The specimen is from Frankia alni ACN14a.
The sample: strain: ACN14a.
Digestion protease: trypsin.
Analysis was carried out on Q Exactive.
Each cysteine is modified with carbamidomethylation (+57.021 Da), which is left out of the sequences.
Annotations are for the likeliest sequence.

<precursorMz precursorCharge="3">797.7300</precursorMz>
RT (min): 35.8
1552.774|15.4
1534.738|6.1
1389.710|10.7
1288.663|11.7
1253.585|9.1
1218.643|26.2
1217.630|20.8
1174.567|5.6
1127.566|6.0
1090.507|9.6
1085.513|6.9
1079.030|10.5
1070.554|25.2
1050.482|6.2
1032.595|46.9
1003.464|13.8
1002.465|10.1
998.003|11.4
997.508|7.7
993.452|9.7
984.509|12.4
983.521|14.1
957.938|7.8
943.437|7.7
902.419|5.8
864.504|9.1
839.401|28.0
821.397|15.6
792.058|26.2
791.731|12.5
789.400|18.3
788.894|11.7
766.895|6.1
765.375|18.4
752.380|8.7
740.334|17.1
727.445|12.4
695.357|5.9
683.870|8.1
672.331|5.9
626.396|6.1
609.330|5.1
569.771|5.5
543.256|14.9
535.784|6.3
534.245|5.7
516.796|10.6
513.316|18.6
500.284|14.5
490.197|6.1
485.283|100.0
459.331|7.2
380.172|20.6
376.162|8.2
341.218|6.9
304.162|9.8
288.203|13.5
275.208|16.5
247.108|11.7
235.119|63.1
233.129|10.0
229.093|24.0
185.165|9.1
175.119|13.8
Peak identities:
275.208	y2
459.331	y4
983.521	y9
1070.554	y10
535.784	y10++
1217.630	y11
1288.663	y12
1389.710	y13
695.357	y13++
1552.774	y14
997.508	y19++
1079.030	y20++
1127.566	y21++
235.119	b2
740.334	b7
839.401	b8
1002.465	b9
1174.567	b11
1534.738	y14-H2O
380.172	b3-H2O
821.397	b8-H2O
1085.513	b10-H2O
543.256	b10-H2O++
957.938	b18-H2O++
993.452	b19-H2O++
1050.482	b20-NH3++
791.731	p-H2O+++
792.058	p-NH3+++
490.197	int. PYGGD
998.003	y19++ 13C
1218.643	y11 13C
Possible peptides:
* HPYGGDLVYTAFSGSHQDAIKK (99%)
PTMs: none
Theoretical neutral mass: 2390.1655 Da
Share of listed intensity explained: 49%
Bonds covered: 12 of 21
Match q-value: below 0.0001
Organism: Frankia alni
Precursor neutral mass: 2390.168 Da
Stretches of unproven order: G4-L7, G14-D18, A19-I20